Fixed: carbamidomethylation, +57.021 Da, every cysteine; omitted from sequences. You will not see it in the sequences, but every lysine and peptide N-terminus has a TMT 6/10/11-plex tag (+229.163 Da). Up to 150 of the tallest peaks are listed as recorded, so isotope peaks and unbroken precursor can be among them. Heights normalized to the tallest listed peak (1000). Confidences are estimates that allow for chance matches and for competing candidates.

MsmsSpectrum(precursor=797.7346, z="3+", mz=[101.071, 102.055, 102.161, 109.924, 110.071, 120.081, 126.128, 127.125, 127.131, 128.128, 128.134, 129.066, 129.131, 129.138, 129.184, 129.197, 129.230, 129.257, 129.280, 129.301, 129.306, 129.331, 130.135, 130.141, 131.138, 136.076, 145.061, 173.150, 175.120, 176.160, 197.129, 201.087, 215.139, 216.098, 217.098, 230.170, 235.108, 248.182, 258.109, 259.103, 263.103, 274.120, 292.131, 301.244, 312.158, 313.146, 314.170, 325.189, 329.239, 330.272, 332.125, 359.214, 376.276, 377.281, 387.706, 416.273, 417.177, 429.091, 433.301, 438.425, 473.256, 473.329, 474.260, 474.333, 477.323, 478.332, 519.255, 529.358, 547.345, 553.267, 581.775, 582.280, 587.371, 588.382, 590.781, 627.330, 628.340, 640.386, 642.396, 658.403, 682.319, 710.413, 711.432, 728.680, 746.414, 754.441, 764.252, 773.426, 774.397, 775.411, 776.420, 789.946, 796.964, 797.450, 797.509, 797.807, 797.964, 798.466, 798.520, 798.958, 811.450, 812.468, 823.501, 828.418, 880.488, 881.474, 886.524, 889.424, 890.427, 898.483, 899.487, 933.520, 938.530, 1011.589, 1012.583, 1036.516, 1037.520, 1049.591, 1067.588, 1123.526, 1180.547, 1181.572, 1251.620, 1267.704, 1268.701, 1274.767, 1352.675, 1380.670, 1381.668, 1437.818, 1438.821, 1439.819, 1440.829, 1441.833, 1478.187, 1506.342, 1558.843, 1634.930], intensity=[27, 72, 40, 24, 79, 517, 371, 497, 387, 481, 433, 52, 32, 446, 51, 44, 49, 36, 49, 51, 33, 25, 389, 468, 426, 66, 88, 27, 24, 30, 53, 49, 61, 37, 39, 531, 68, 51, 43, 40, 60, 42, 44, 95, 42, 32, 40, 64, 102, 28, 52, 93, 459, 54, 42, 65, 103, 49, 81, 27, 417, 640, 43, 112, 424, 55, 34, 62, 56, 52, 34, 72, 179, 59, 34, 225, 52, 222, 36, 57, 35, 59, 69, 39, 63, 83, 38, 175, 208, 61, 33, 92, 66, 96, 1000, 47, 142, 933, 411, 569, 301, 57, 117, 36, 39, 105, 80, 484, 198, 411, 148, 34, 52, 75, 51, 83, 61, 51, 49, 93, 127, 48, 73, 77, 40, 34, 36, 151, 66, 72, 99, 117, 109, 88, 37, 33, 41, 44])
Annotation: 376.276 -> y1 | 477.323 -> y2 | 640.386 -> y3 | 811.450 -> y5 | 898.483 -> y6 | 359.214 -> b1 | 473.256 -> b2 | 627.330 -> b4 | 774.397 -> b5 | 889.424 -> b6 | 1123.526 -> b8 | 1180.547 -> b9 | 101.071 -> GA-CO internal | 129.066 -> GA internal | 145.061 -> SG internal | 201.087 -> AE internal | 216.098 -> SGA internal | 217.098 -> FS-H2O internal | 235.108 -> FS internal | 258.109 -> GAE internal | 259.103 -> SGN internal | 263.103 -> FD internal | 274.120 -> FSG-H2O internal | 292.131 -> FSG internal | 314.170 -> AEI internal | 417.177 -> PGFD internal | 102.055 -> immonium E | 120.081 -> immonium F | 136.076 -> immonium Y | 230.170 -> cleaved tag | 126.128 -> reporter | 127.125 -> reporter | 127.131 -> reporter | 128.128 -> reporter | 128.134 -> reporter | 129.131 -> reporter | 129.138 -> reporter | 130.135 -> reporter | 130.141 -> reporter | 131.138 -> reporter | 377.281 -> y1 M+1 | 474.260 -> b2 M+1 | 890.427 -> b6 M+1 | 899.487 -> y6 M+1
Assignment: ENPGFDFSGAEISGNYTK
Match confidence: 0.99
PTMs: only the fixed ones; Elemental formula: C101[13C]8H161N23[15N]2O35; Calculated monoisotopic mass: 2390.1796 Da; Intensity explained: 52%

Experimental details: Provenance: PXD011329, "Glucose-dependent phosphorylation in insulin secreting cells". Sampled organism(s): Rattus norvegicus. Experimental condition: strain: INS-1E; material: cell lysate; medium: Krebs-Ringer bicarbonate HEPES buffer; multiplexed conditions: high glucose 16.7 mM and low glucose 2.5 mM at 5, 30 and 60 min. The peptides result from digestion with trypsin. Instrument of acquisition: LTQ Orbitrap Elite.